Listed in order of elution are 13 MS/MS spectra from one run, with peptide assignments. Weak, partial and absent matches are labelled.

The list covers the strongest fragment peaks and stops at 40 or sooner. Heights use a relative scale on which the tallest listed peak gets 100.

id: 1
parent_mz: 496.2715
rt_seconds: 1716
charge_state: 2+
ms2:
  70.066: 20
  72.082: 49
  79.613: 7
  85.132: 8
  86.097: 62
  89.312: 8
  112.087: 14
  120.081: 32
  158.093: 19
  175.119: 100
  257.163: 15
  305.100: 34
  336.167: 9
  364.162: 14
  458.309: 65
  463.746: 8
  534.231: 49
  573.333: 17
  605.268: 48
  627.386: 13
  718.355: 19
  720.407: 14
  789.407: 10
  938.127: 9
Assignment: [Formyl]-SRFDAIVR, likely, 75%; or S[Formyl]RFDAIVR, long shot, 15%
Interpreted peaks, assuming the first:
72.08,imm. V
86.10,imm. L/I
112.09,imm. R-NH3
120.08,imm. F
158.09,y1-NH3
175.12,y1
257.16,y2-NH3
458.31,y4
534.23,b4
573.33,y5
605.27,b5
718.36,b6
720.41,y6

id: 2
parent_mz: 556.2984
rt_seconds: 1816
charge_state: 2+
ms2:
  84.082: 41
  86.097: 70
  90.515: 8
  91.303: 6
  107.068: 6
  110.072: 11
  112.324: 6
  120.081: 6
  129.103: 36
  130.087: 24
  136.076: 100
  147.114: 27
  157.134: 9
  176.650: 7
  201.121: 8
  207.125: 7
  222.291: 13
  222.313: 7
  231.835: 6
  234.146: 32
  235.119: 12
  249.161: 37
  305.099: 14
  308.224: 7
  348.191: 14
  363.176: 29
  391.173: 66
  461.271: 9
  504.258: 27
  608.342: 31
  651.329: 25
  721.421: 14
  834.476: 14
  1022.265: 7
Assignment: [Formyl]-QPHIFLNSK, very likely, 85%
Interpreted peaks:
84.08,imm. K-NH3
86.10,imm. L/I
110.07,imm. H
120.08,imm. F
129.10,y1-H2O
130.09,y1-NH3
147.11,y1
207.13,int PH-CO
234.15,y2
235.12,int PH
348.19,y3
363.18,a3
391.17,b3
461.27,y4
504.26,b4
608.34,y5
651.33,b5
721.42,y6

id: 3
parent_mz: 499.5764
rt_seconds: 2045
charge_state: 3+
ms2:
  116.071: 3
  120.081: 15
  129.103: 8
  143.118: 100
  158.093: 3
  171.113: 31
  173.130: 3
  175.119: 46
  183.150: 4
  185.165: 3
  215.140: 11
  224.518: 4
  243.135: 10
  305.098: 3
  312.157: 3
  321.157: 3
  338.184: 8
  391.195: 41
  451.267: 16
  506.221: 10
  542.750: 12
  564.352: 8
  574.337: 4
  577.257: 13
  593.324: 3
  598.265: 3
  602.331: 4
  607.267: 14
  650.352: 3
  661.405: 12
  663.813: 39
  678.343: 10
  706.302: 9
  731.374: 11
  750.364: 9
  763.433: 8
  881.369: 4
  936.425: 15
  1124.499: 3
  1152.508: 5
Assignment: AVLESVGIEADSER plus a sodium ion in place of a proton (+21.982 Da), site not determined, very likely, 90%
Interpreted peaks:
143.12,a2
158.09,y1-NH3
171.11,b2
175.12,y1
215.14,int IE-CO
243.14,int IE
391.20,y3
506.22,y4
577.26,y5
598.27,y11-H2O^2
607.27,y11^2
650.35,a7
663.81,y12^2
678.34,b7
706.30,y6

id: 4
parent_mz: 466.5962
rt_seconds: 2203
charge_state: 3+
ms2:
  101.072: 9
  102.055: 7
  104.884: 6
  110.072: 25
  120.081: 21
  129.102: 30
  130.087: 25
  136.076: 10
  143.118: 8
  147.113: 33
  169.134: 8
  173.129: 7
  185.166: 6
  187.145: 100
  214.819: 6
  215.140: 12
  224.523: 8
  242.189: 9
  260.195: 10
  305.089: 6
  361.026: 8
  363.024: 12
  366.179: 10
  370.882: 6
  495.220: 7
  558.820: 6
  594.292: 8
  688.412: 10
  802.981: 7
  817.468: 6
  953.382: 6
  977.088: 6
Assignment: TLIDHEVTVELK selected as M+1, very likely, 90%
Interpreted peaks:
102.06,imm. E
110.07,imm. H
129.10,y1-H2O
130.09,y1-NH3
147.11,y1
187.15,a2
215.14,b2
242.19,y2-H2O
260.20,y2
366.18,int IDH
495.22,int IDHE
817.47,y7

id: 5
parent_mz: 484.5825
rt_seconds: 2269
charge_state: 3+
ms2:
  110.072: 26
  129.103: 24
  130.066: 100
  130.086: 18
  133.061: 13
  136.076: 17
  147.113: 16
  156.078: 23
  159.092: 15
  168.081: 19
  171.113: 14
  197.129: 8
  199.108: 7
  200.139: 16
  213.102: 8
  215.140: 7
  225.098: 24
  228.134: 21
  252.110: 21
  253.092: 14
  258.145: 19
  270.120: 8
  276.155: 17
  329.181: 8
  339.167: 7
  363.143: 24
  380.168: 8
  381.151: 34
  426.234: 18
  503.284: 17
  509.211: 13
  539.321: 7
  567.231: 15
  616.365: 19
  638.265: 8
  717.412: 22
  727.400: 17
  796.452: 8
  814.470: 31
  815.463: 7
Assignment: N[Deamidated]HQWAPTLNIEK, very likely, 95%
Interpreted peaks:
110.07,imm. H
129.10,y1-H2O
130.07,y2-NH3^2
130.09,y1-NH3
147.11,y1
159.09,imm. W
171.11,int PT-CO
197.13,int TL-H2O
199.11,int PT
200.14,int LN-CO
215.14,int TL
225.10,a2
228.13,int LN
253.09,b2
258.15,y2-H2O
276.16,y2
329.18,int TLN
363.14,b3-H2O
381.15,b3
426.23,int PTLN
503.28,y4
539.32,int PTLNI
567.23,b4
616.37,y5
638.27,b5
717.41,y6
796.45,y7-H2O
814.47,y7

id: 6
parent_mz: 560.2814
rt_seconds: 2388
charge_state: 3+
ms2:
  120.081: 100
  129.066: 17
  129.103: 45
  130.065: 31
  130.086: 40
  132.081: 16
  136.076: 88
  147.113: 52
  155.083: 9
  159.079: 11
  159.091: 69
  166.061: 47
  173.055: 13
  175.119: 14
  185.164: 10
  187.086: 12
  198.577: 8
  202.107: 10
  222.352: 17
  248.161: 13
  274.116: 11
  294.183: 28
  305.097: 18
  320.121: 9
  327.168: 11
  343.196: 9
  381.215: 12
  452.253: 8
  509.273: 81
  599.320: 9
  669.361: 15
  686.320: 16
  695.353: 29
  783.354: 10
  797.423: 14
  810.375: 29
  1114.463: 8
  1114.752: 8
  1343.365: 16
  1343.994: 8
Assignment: IPTQTGAAGADWGASFK selected as M+1, near certain, 99%
Interpreted peaks:
120.08,imm. F
129.07,int GA
129.10,y1-H2O
130.09,y1-NH3
147.11,y1
159.08,int TG
159.09,imm. W
294.18,y2
327.17,int PTQ
381.22,y3
452.25,y4
509.27,y5
669.36,b7
695.35,y6
797.42,b9
810.38,y7

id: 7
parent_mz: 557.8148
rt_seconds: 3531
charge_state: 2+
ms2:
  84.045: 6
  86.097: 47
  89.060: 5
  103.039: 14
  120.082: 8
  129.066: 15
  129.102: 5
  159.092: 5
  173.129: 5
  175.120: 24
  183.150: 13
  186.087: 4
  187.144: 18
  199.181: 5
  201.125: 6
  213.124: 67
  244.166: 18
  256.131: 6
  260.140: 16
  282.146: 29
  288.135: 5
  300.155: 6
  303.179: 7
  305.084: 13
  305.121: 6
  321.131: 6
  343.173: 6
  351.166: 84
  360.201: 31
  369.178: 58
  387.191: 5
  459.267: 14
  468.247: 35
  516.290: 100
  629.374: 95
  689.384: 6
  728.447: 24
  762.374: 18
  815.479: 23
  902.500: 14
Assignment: [Formyl]-LASSVLGVGQR, very likely, 90%
Interpreted peaks:
84.05,imm. Q-NH3
86.10,imm. L/I
175.12,y1
186.09,int GQ
213.12,b2
282.15,b3-H2O
300.16,b3
303.18,y2
343.17,y3-NH3
360.20,y3
369.18,b4-H2O
387.19,b4
459.27,y4
468.25,b5-H2O
516.29,y5
629.37,y6
728.45,y7
815.48,y8
902.50,y9

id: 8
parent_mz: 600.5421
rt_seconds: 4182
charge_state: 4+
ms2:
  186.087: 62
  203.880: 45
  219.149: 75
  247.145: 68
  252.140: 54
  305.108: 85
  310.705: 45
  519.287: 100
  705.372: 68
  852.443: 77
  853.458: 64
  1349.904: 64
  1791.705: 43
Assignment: ANAGEFVVQGADC[Carbamidomethyl]VQFWTGSVR selected as M+1, toss-up, 60%
Interpreted peaks:
186.09,b2
519.29,y5
705.37,y6
852.44,y7

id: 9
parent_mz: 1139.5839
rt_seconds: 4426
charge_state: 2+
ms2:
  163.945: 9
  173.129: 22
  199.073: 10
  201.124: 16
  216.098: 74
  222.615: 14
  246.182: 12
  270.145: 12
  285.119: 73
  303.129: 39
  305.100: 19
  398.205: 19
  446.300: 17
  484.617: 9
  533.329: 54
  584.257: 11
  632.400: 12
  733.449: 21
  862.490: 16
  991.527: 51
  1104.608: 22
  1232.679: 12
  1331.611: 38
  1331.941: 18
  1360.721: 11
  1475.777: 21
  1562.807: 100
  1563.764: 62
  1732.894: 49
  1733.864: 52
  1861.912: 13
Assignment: SQSLEGLSDQQIEETVSSLVK selected as M+1, near certain, 99%
Interpreted peaks:
173.13,int SL-CO
199.07,b2-NH3
201.12,int SL
216.10,b2
246.18,y2
285.12,b3-H2O
303.13,b3
398.21,b4-H2O
446.30,y4
533.33,y5
584.26,b6-H2O
632.40,y6
733.45,y7
862.49,y8
991.53,y9
1104.61,y10
1232.68,y11
1360.72,y12
1475.78,y13
1562.81,y14
1732.89,y16
1861.91,y17

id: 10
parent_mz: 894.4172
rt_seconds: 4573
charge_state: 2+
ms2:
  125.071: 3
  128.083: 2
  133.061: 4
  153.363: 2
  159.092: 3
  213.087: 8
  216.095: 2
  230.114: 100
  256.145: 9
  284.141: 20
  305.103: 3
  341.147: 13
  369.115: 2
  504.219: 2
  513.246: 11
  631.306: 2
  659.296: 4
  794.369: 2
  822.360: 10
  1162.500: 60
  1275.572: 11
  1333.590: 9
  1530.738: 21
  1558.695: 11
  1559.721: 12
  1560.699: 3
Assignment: C[Pyro-carbamidomethyl]RPYVYPQDIPWPN, long shot, 35%
Interpreted peaks:
133.06,y1
159.09,imm. W
213.09,y2-NH3
230.11,y2
256.15,int PW-CO
284.14,int PW
341.15,int PQD
513.25,y4
631.31,a5
659.30,b5
794.37,a6
822.36,b6
1162.50,b9
1275.57,b10

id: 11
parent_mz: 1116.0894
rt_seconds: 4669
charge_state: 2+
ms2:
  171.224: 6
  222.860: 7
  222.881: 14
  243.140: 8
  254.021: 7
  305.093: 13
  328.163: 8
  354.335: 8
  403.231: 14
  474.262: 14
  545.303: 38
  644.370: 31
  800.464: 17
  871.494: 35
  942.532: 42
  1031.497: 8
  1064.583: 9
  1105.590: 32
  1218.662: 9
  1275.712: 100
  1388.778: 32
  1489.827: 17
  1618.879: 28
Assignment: AAANN[Deamidated]GLETIGLYAAGVVAANAAK, very likely, 85%
Interpreted peaks:
328.16,b4
403.23,y4
474.26,y5
545.30,y6
644.37,y7
800.46,y9
871.49,y10
942.53,y11
1105.59,y12
1218.66,y13
1275.71,y14
1388.78,y15
1489.83,y16
1618.88,y17

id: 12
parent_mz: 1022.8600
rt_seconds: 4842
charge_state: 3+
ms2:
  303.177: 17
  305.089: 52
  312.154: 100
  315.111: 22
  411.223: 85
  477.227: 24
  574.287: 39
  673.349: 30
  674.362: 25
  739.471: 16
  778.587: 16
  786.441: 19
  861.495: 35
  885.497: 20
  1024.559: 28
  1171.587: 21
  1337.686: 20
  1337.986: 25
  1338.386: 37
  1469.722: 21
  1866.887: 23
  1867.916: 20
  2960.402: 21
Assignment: IVPVDVYVPGC[Carbamidomethyl]PPTSEALM[Oxidation]YGIFQLQR selected as M+1, toss-up, 60%
Interpreted peaks:
303.18,y2
312.15,int PVD
315.11,int PGC[Carbamidomethyl]
411.22,int VPVD
574.29,int PVDVY
674.36,y5-NH3
786.44,b7
861.50,y7
885.50,b8
1024.56,y8
1171.59,y9

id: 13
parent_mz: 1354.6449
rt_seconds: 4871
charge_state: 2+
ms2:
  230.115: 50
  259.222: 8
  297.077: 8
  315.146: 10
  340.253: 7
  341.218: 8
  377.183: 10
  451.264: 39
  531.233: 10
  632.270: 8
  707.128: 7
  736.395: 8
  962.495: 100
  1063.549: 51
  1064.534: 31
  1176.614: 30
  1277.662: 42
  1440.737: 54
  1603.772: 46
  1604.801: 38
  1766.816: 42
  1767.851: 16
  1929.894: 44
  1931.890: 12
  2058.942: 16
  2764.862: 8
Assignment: TQFSWQYYYYTLTPEGLDYLR selected as M+1, very likely, 90%; or TQFSWQ[Deamidated]YYYYTLTPEGLDYLR, long shot, 5%
Interpreted peaks, assuming the first:
230.12,b2
315.15,int WQ
377.18,b3
451.26,y3
736.40,y6
962.50,y8
1063.55,y9
1176.61,y10
1277.66,y11
1440.74,y12
1603.77,y13
1929.89,y15

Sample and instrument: The biological material was derived from Sordaria macrospora. The study compares the proteomes of wild-type Sordaria macrospora sexual spores (ascospores) and vegetative mycelium to understand spore stress resistance. Three biological replicates per stage were analysed by label-free quantitative LC-MS after gel fractionation of each sample. The sample: genotype: wild type; medium: SWG medium. The peptides come from proteins digested with trypsin. The spectra come from Q Exactive HF, and fragmentation was by HCD.